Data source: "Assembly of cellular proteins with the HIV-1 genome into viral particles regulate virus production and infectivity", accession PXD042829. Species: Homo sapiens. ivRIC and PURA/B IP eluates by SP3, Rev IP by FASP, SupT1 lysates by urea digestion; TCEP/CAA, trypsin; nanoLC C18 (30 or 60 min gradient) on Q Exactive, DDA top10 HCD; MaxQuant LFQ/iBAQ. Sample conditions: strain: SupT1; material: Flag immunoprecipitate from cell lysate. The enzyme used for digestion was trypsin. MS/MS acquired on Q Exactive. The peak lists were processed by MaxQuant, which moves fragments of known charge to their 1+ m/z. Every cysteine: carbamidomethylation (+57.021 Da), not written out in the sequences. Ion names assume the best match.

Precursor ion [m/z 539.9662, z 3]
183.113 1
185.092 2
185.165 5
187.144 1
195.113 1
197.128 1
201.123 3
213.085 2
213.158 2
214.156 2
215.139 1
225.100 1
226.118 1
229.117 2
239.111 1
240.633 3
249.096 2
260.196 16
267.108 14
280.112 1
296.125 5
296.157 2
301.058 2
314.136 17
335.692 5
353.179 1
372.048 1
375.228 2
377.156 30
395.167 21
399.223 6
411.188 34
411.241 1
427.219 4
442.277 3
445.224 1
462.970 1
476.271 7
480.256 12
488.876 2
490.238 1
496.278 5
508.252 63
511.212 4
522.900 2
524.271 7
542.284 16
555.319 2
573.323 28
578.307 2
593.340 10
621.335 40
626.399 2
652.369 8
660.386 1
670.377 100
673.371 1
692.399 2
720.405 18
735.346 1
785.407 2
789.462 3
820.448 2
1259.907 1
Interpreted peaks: 185.092: internal DP-CO; 185.165: internal LV-CO; 195.113: internal PP; 201.123: internal LD-CO; 213.085: internal DP; 213.158: internal LV; 229.117: internal LD; 239.111: a2; 249.096: b2-H2O; 260.196: y2; 267.108: b2; 296.125: internal PTD-H2O; 314.136: internal PTD; 335.692: y6^2; 375.228: y3; 377.156: b3-H2O; 395.167: b3; 411.188: internal DPPT; 427.219: internal PTDL; 476.271: y4; 480.256: a4; 490.238: b4-H2O; 508.252: b4; 524.271: internal PPTDL; 555.319: y5-H2O; 573.323: y5; 593.340: a5; 621.335: b5; 652.369: y6-H2O; 670.377: y6; 720.405: b6; 785.407: y7
Match: HEQILVLDPPTDLK - confident, 99%
Mods: none
Formula: C73H120N18O23
Calculated monoisotopic mass: 1616.8774 Da
Error: -0.4 ppm
Share of listed intensity explained: 86%
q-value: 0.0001
Protein match: Vesicle-associated membrane protein-associated protein A (VAPA, Q9P0L0)
Residues: 11-24